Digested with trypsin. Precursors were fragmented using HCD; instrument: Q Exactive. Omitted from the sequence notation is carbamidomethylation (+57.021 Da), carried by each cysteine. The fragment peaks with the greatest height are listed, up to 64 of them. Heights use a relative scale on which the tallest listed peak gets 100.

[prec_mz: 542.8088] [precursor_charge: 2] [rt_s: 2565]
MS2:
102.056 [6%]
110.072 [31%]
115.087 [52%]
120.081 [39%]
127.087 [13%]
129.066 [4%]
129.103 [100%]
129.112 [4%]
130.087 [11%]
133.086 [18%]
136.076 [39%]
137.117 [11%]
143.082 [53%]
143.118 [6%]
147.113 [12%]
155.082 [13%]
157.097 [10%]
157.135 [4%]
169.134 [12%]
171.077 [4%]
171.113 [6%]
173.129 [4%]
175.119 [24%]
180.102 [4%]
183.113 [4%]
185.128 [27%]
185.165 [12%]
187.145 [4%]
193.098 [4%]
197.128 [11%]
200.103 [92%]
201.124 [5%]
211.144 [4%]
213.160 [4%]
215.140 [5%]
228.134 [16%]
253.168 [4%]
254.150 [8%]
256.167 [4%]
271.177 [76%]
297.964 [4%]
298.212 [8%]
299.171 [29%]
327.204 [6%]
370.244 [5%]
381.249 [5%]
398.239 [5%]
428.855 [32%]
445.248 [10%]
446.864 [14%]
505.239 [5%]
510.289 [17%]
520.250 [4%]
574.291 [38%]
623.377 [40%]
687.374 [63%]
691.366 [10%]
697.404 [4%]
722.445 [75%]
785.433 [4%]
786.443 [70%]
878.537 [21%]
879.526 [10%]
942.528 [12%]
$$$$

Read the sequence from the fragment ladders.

The precursor, m/z 542.8088 with charge state 2+, has neutral mass 1083.603 Da.

y ladder, read from the C-terminal end, beginning with water plus a proton (19.018):
y1 185.128: +166.110 = R(+10.01)
y2 298.212: +113.084 = L/I
y3 445.248: +147.036 = M(+15.99)
y4 574.291: +129.043 = E
y5 687.374: +113.083 = L/I
y6 786.443: +99.069 = V
y? 942.528: +156.085 = possibly R, or G + V (order not shown)
From the last y ion up to MH+: 142.08 = perhaps A + A

Reading the b ions from the N-terminus, with a proton (1.007) as the start:
b2 143.082: +142.075 = perhaps A + A
b3 200.103: +57.021 = G
b4 299.171: +99.068 = V
b5 398.239: +99.068 = V

Result: [gap 142.075]GVVLEM(ox)LR(+10), incomplete where a mass is shown. L is written for L/I.

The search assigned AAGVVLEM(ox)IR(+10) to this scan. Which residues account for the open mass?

142.075 Da is AA, whose residues add up to 142.074.
Calculated mass 1083.599 Da; observed 1083.603 Da.

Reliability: 0.99
Peak annotations: immonium E = 102.056; a2 = 115.087; b2 = 143.082; y1 = 185.128; b3 = 200.103; int AGV = 228.134; int GVV = 256.167; a4 = 271.177; y2 = 298.212; b4 = 299.171; int AGVV = 327.204; a5 = 370.244; y3-CH4SO = 381.249; b5 = 398.239; y3 = 445.248; y4-CH4SO = 510.289; y4 = 574.291; y5-CH4SO = 623.377; y5 = 687.374; y6-CH4SO = 722.445; y6 = 786.443; y8-CH4SO = 878.537; y8 = 942.528